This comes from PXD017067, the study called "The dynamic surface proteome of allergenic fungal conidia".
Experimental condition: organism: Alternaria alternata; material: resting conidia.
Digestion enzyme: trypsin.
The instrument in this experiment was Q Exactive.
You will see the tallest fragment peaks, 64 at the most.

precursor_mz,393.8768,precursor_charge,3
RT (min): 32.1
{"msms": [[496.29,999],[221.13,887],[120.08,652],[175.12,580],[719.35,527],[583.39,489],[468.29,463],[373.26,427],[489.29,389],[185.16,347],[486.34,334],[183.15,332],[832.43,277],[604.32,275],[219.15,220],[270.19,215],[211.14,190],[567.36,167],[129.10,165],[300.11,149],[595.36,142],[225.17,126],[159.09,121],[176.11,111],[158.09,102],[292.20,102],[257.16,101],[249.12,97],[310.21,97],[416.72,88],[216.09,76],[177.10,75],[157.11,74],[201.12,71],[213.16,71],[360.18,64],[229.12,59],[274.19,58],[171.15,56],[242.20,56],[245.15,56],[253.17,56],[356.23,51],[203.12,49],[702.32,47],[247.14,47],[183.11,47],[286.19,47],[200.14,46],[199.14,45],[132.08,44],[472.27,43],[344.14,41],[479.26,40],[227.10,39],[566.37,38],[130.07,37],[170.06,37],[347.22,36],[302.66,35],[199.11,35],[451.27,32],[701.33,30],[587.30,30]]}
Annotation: 221.13 a2; 120.08 F immonium; 175.12 y1; 719.35 y5; 489.29 y3; 185.16 VL-28 internal; 832.43 y6; 604.32 y4; 219.15 FV-28 internal; 159.09 W immonium; 158.09 y1-17; 249.12 b2; 416.72 y6^2+; 157.11 y1-18; 201.12 LD-28 internal; 213.16 VL internal; 360.18 y5^2+; 229.12 LD internal; 245.15 y3^2+; 702.32 y5-17; 247.14 FV internal; 286.19 y2-17; 472.27 y3-17; 344.14 LDD internal; 302.66 y4^2+; 701.33 y5-18; 587.30 y4-17
Peptide: TFVLDDWKR
Estimated confidence: 99%
Mods: none; Formula: C55H82N14O15; Monoisotopic mass: 1178.6084 Da; Error: +0.1 ppm; Bonds covered: 6 of 8; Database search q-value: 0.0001; Observed mass: 1178.609 Da; Peptide ends: one end was not made by the enzyme